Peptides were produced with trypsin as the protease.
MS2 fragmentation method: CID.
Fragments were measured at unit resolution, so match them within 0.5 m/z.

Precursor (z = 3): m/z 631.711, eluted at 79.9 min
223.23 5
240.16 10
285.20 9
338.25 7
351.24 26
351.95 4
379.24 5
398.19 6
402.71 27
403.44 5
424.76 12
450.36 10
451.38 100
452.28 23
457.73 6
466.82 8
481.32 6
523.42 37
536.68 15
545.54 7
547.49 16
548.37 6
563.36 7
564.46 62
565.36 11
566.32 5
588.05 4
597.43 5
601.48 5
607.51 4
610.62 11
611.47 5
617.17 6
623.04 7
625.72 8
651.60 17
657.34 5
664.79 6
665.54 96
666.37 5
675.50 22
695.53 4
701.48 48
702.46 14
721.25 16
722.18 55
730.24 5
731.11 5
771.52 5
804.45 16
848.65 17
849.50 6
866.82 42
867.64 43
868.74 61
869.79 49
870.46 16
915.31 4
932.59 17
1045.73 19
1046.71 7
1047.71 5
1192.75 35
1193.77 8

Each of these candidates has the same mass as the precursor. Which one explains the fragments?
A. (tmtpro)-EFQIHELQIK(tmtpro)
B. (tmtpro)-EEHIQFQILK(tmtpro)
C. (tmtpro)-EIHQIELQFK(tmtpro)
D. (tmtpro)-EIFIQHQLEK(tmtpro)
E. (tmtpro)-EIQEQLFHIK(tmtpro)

E = (tmtpro)-EIQEQLFHIK(tmtpro). A count of matched b and y ions gives 9 for A, 9 for B, 4 for C, 6 for D and 17 for E.

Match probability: 99%
Fragment matches: y1 451.38, y2 564.46, y3 701.48, y3++ 351.24, y4 848.65, y4++ 424.76, y6++ 545.54, b3 675.50, b4 804.45, b5 932.59, b5++ 466.82, b6 1045.73, b6++ 523.42, b7 1192.75, b8++ 665.54, b9++ 722.18, b7-H2O++ 588.05, b2 or y2-NH3 547.49, prec-H2O+++ 625.72, y1 isotope 452.28, y2 isotope 565.36, y3 isotope 702.46, y4 isotope 849.50, b6 isotope 1046.71, b7 isotope 1193.77